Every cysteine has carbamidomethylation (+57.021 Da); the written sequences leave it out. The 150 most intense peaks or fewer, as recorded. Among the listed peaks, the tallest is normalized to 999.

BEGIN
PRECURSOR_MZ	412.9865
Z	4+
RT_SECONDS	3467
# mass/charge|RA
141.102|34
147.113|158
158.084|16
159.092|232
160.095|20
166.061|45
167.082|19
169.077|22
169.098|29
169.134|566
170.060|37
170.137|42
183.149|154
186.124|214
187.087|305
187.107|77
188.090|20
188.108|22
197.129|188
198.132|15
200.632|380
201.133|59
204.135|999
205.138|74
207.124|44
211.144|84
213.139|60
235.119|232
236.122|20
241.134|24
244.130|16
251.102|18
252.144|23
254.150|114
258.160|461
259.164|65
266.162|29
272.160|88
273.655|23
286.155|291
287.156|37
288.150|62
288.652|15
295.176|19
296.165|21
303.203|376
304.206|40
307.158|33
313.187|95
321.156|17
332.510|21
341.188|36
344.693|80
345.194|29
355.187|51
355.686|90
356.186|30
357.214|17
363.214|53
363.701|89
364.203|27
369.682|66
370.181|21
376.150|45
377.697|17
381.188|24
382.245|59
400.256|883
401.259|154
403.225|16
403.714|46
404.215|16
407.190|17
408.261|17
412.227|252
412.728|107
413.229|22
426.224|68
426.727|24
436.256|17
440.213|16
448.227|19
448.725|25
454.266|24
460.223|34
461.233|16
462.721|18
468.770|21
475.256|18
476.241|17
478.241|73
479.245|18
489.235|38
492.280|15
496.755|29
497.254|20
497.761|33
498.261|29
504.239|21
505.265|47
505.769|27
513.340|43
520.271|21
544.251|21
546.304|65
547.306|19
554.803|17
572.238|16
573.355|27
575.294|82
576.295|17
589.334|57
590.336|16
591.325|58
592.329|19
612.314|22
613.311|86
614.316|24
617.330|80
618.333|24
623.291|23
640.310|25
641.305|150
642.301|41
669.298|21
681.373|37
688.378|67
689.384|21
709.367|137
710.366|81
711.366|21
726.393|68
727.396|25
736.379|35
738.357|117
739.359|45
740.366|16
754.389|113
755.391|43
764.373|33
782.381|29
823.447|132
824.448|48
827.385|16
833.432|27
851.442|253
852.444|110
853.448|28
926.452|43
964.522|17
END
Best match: VWPHKDYPLIPVGK
Posterior probability: 0.99
Precursor mass error: +1.9 ppm
Bond coverage: 8 of 13
Precursor neutral mass: 1647.917 Da
Interpreted peaks:
- 147.113: y1
- 204.135: y2
- 303.203: y3
- 400.256: y4
- 200.632: y4^2
- 513.340: y5
- 286.155: b2
- 520.271: b4
- 926.452: b7
- 186.124: y2-H2O
- 187.107: y2-NH3
- 382.245: y4-H2O
- 492.280: y9-H2O^2
- 258.160: a2
- 169.134: int PV-CO
- 183.149: int PL-CO
- 197.129: int PV
- 207.124: int PH-CO
- 211.144: int PL
- 235.119: int PH
- 244.130: int KD
- 254.150: int PVG
- 266.162: int HK
- 363.214: int PHK
- 376.150: int DYP
- 381.188: int HKD
- 407.190: int KDY
- 478.241: int PHKD
- 489.235: int DYPL
- 544.251: int HKDY
- 641.305: int PHKDY
- 738.357: int PHKDYP
- 159.092: W immonium
- 160.095: W immonium 13C
- 170.137: int PV-CO 13C
- 198.132: int PV 13C
- 201.133: y4^2 13C
- 205.138: y2 13C
- 236.122: int PH 13C
- 259.164: a2 13C
- 287.156: b2 13C
- 304.206: y3 13C
- 401.259: y4 13C
- 479.245: int PHKD 13C
- 739.359: int PHKDYP 13C
- 740.366: int PHKDYP 13C2

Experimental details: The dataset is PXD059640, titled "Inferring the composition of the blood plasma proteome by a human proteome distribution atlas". Organism(s): Homo sapiens. Digestion of the proteins employed trypsin. Acquisition details: instrument Q Exactive, fragmentation HCD.